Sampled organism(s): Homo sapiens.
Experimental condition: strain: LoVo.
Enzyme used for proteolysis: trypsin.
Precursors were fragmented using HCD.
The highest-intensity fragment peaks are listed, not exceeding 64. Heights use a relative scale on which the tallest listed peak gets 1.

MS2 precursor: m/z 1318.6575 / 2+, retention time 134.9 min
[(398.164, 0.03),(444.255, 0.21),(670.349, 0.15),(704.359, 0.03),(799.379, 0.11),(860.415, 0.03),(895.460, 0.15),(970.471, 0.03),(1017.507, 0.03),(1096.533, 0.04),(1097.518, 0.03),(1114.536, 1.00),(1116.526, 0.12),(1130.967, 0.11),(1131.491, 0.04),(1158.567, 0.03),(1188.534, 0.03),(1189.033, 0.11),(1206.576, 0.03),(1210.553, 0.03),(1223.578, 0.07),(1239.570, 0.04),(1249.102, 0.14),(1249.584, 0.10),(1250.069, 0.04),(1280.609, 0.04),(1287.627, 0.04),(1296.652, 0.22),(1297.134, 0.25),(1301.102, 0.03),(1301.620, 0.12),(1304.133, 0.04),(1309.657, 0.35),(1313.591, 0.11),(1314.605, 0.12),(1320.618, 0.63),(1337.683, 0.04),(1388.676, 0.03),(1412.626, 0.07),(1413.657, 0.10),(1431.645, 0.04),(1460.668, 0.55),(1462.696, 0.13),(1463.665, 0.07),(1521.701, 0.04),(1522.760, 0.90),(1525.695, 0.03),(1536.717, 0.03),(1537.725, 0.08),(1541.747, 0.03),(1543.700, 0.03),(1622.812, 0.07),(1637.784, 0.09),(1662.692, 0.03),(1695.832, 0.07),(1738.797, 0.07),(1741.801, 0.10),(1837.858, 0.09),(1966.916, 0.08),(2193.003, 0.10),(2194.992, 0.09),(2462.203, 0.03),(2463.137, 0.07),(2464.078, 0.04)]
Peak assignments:
444.255,b4
670.349,b6
799.379,b7
895.460,y8
1096.533,b10-H2O
1097.518,b10-NH3
1114.536,b10
1206.576,y11-NH3
1223.578,y11
1309.657,precursor-H2O++
1522.760,y13
1541.747,b13
1637.784,y14
1837.858,b16-H2O
1966.916,y17
2193.003,y19
2462.203,b22
Interpretation: LSSRPEEVTDWLQAENFSTATVR (fairly confident)
Modifications: none
Monoisotopic mass: 2635.2878 Da
Mass error: +4.8 ppm
From protein: Epidermal growth factor receptor kinase substrate 8-like protein 3 (EPS8L3, Q8TE67)
Position in protein: 527-549
Species: Homo sapiens
Precursor neutral mass: 2635.300 Da
Order taken from the database: L1-R4, P5-E6, V8-T9, W11-L12, A14-E15, N16-V22